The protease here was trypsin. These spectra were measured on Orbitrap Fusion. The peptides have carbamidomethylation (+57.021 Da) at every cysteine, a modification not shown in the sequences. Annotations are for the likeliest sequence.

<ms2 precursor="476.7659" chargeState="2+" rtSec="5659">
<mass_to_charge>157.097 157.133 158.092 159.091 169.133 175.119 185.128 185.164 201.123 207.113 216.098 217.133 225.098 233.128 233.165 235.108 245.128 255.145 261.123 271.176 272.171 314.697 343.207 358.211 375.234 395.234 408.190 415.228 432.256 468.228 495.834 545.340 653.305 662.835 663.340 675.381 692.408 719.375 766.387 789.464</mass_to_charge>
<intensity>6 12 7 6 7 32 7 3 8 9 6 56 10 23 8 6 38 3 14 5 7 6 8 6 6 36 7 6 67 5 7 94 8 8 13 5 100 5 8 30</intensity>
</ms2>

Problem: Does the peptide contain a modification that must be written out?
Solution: No, none.

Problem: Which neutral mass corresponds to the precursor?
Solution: Taking the proton mass 1.00728 off the m/z and then multiplying by 2 gives 951.517 Da.

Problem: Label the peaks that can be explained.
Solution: 175.119 y1; 375.234 y3; 432.256 y4; 545.340 y5; 692.408 y6; 789.464 y7; 395.234 y7^2; 261.123 b2; 408.190 b3; 158.092 y1-17; 271.176 y2-17; 358.211 y3-17; 415.228 y4-17; 675.381 y6-17; 233.128 a2; 201.123 int SL; 217.133 int PF-28; 245.128 int PF

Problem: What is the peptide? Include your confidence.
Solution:
1. YPFLGSLR (prob. 0.99)

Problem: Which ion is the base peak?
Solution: The ion at m/z 692.408 is y6, corresponding to the last 6 residues (FLGSLR), charge 1+.